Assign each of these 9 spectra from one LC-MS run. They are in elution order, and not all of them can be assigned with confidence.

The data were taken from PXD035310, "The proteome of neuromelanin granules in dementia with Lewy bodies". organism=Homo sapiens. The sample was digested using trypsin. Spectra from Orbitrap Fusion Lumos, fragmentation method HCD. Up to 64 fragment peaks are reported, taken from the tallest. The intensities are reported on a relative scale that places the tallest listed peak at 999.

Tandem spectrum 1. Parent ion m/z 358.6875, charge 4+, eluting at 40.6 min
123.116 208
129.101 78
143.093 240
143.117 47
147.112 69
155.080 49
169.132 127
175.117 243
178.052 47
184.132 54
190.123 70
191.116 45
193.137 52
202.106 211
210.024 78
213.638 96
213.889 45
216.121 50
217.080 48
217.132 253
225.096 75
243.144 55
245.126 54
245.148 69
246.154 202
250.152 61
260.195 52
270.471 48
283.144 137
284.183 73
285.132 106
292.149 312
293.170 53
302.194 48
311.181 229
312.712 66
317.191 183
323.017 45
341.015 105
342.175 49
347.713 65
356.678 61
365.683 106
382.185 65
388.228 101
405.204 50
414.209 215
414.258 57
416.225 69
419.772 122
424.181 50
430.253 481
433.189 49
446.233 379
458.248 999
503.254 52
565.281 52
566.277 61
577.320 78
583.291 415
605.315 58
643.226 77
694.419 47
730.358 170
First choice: [Carbamidomethyl]-RPFFPFHSPSR
Conf.: 0.60
Precursor neutral mass: 1430.721 Da
Assignments:
175.117	y1+
225.096	int HS
245.126	y2-NH3+
283.144	y5-H2O++
285.132	int FH
292.149	y5++
293.170	b2-H2O+
311.181	b2+
342.175	y3-NH3+
356.678	y6-H2O++
365.683	y6++
382.185	int PFH
405.204	y7-H2O++
414.209	y7++
430.253	a3+
446.233	y4+
458.248	b3+
565.281	y5-H2O+
577.320	a4+
583.291	y5+
605.315	b4+
730.358	y6+

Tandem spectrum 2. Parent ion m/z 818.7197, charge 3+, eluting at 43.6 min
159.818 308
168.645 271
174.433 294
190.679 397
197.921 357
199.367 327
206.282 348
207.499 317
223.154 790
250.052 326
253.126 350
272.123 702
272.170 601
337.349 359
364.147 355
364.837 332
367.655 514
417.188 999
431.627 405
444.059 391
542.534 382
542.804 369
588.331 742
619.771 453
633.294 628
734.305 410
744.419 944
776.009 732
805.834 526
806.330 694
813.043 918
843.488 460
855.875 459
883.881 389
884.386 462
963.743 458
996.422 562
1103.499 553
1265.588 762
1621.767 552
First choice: HIDC[Carbamidomethyl]AHVYQNENEVGVAIQEK via the M+1 peak
Conf.: 0.60
Runners-up: HIDC[Carbamidomethyl]AHVYQNEN[Deamidated]EVGVAIQEK (prob. 0.15)
Deamidation and a 13C precursor both add about 1 Da.
Precursor neutral mass: 2453.137 Da (M+1 peak)
Assignments, assuming the first:
223.154	a2+
367.655	b6++
417.188	b7++
588.331	y5+
619.771	b10++
734.305	b6+
744.419	y7+
805.834	b13++
806.330	b13++ 13C
843.488	y8+
883.881	b15++
884.386	b15++ 13C
996.422	b8+

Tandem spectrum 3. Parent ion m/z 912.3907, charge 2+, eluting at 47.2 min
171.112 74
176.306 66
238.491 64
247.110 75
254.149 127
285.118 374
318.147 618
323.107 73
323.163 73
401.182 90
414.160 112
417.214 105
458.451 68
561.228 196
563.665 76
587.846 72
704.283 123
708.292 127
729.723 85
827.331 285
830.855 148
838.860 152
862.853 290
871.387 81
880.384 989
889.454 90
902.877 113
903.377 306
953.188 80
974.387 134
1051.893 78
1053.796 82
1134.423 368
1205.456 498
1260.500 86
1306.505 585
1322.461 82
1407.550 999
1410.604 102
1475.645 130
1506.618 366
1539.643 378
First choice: VAM[Oxidation]VTTAC[Carbamidomethyl]HEFFEHE
Conf.: 0.99
Theoretical neutral mass: 1822.7655 Da
Precursor error: +0.8 ppm
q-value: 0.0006
Species: Homo sapiens
Precursor neutral mass: 1822.767 Da
Assignments:
171.112	b2+
247.110	int M[Oxidation]V
254.149	b3-CH4SO+
285.118	y2+
318.147	b3+
414.160	y3+
417.214	b4+
561.228	y4+
704.283	y11++
708.292	y5+
827.331	y13++
830.855	y14-CH4SO++
838.860	b14++
862.853	y14++
880.384	precursor-CH4SO++
903.377	precursor-H2O++
974.387	y7+
1134.423	y8+
1205.456	y9+
1306.505	y10+
1407.550	y11+
1410.604	b12+
1475.645	b13-CH4SO+
1506.618	y12+
1539.643	b13+

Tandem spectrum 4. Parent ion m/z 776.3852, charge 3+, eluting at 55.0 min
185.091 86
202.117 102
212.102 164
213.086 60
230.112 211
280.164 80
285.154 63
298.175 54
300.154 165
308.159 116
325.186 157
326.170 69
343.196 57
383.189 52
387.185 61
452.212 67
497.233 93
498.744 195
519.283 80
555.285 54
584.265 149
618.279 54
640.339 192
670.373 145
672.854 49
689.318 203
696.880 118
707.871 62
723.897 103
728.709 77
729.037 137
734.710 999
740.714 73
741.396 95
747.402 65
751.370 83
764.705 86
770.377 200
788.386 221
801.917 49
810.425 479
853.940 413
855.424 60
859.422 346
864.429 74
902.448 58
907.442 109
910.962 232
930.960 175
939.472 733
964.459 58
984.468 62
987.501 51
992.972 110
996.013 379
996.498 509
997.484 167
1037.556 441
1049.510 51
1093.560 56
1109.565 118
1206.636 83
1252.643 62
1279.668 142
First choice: unidentified
Precursor neutral mass: 2326.134 Da

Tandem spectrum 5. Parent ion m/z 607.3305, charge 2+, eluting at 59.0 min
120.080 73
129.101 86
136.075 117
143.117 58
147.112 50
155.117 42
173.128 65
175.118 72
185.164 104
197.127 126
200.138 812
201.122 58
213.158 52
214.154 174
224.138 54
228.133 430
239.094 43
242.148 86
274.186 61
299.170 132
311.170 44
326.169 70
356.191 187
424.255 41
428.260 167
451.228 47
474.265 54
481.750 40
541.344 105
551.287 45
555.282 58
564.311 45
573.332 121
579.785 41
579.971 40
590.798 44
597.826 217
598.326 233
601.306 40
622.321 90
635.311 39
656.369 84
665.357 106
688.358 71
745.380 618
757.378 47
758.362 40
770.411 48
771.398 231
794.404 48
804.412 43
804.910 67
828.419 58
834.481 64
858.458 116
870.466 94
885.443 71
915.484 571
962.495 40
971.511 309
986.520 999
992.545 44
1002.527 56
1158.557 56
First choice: [Carbamidomethyl]-GLAGLGDVAEVR
Conf.: 0.70
Precursor neutral mass: 1212.646 Da
Assignments:
175.118	y1+
200.138	a2+
228.133	b2+
242.148	int LAG
274.186	y2+
299.170	b3+
356.191	b4+
474.265	y4+
573.332	y5+
598.326	precursor-H2O++
688.358	y6+
745.380	y7+
858.458	y8+
915.484	y9+
986.520	y10+

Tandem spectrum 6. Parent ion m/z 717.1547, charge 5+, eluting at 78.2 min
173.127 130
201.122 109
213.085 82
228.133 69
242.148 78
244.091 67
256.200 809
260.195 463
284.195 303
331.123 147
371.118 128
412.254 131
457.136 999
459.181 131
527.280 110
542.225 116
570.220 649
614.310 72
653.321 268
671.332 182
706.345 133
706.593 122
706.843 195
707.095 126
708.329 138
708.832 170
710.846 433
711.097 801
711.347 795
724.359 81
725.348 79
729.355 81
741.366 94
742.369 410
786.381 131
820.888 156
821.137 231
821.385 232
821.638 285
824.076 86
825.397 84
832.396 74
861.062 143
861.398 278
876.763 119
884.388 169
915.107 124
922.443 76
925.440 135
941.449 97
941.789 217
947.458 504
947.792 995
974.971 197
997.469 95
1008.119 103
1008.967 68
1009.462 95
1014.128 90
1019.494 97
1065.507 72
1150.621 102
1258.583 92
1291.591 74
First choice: [Carbamidomethyl]-LLQDSGAPDGTLNIIHGQHEAVNFIC[Carbamidomethyl]DHPDIK
Conf.: 0.75
Precursor neutral mass: 3580.737 Da
Assignments:
256.200	a2+
260.195	y2+
284.195	b2+
331.123	int QDS
412.254	b3+
527.280	b4+
614.310	b5+
653.321	b6-H2O+
671.332	b6+
706.345	y6-H2O+
724.359	y6+
725.348	b7-NH3+
742.369	b7+
786.381	y20+++
824.076	y21+++
876.763	y23+++
884.388	y7+
915.107	y24+++
947.458	y25+++
947.792	y25+++ 13C
997.469	y8+
1008.967	y17++
1009.462	y17++ 13C
1065.507	y18++
1258.583	y10+

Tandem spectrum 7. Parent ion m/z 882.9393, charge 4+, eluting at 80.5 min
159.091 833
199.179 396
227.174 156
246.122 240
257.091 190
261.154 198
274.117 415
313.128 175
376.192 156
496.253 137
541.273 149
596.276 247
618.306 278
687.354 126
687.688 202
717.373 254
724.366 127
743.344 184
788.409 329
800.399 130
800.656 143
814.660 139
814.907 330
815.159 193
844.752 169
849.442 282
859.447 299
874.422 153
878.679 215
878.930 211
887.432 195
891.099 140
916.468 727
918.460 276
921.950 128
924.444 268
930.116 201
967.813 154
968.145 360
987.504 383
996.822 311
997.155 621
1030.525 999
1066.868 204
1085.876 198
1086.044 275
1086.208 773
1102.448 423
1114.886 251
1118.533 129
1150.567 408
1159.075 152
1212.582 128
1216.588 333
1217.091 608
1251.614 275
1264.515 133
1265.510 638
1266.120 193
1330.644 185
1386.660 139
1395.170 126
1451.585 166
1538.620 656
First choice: WSGPLSLQEVDEQPQHPLHVTYAGAAVDELGK[Carbamidomethyl]
Conf.: 0.45
Runners-up: WSGPLSLQEVDEQPQHPLHVTYAGAAVDE[Carbamidomethyl]LGK (prob. 0.10); WSGPLSLQEVDEQPQHPLHVTYAGAAVD[Carbamidomethyl]ELGK (prob. 0.10)
The peaks do not settle the modification site.
Precursor neutral mass: 3527.728 Da
Assignments, assuming the first:
159.091	immonium W
246.122	a2+
261.154	y2+
274.117	b2+
313.128	b3-H2O+
541.273	b5+
618.306	y5+
687.354	y19+++
687.688	y19+++ 13C
717.373	y6+
788.409	y7+
800.399	y29++++
800.656	y29++++ 13C
814.660	y30++++
814.907	y30++++ 13C
815.159	y30++++ 13C2
849.442	y16++
859.447	y8+
878.679	precursor-NH3++++
878.930	precursor-NH3++++ 13C
887.432	y24+++
916.468	y9+
930.116	y25+++
967.813	y26+++
968.145	y26+++ 13C
987.504	y10+
996.822	y27+++
997.155	y27+++ 13C
1030.525	y19++
1066.868	y29+++
1085.876	y30+++
1086.044	y20-NH3++
1114.886	y31+++
1150.567	y11+
1159.075	y21++
1212.582	b11+
1216.588	y22++
1217.091	y22++ 13C
1251.614	y12+
1266.120	y23++
1330.644	y24++

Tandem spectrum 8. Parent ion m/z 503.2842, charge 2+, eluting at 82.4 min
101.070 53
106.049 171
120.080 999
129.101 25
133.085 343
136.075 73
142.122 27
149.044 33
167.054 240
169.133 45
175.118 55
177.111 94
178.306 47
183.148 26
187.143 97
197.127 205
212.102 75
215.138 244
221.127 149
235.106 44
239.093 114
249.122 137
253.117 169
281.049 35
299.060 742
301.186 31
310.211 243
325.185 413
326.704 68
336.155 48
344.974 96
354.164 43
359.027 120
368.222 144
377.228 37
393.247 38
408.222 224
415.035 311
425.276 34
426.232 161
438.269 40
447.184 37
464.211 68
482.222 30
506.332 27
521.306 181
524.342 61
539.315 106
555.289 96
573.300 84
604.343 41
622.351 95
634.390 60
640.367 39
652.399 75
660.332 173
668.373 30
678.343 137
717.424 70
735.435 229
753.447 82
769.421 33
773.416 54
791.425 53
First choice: ITIPVQTFS
Conf.: 0.99
Theoretical neutral mass: 1004.5542 Da
Precursor error: -0.4 ppm
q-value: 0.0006
Species: Homo sapiens
Precursor neutral mass: 1004.554 Da
Assignments:
101.070	immonium Q
106.049	y1+
120.080	immonium F
187.143	a2+
197.127	b2-H2O+
215.138	b2+
221.127	int TF-CO
235.106	y2-H2O+
249.122	int TF
253.117	y2+
310.211	b3-H2O+
325.185	int PVQ
336.155	y3-H2O+
354.164	y3+
425.276	b4+
426.232	int PVQT
438.269	int IPVQ
464.211	y4-H2O+
482.222	y4+
506.332	b5-H2O+
524.342	b5+
573.300	int PVQTF
634.390	b6-H2O+
652.399	b6+
660.332	y6-H2O+
678.343	y6+
735.435	b7-H2O+
753.447	b7+
773.416	y7-H2O+
791.425	y7+

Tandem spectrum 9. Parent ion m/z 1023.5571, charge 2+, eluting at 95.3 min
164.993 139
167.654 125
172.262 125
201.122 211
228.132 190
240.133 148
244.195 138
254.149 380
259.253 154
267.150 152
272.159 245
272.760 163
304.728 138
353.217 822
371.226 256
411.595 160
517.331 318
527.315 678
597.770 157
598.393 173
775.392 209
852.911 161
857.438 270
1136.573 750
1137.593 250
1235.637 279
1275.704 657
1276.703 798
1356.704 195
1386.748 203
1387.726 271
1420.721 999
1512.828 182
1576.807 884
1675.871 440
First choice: [Carbamidomethyl]-ITVVGVGQVGM[Oxidation]AC[Carbamidomethyl]AISILGK
Conf.: 0.35
Precursor neutral mass: 2045.100 Da
Assignments:
201.122	int TV
228.132	int QV
254.149	b2-H2O+
272.159	b2+
353.217	b3-H2O+
371.226	b3+
517.331	y5+
527.315	b5+
1136.573	y11+
1235.637	y12+
1420.721	y14+
1576.807	y16+
1675.871	y17+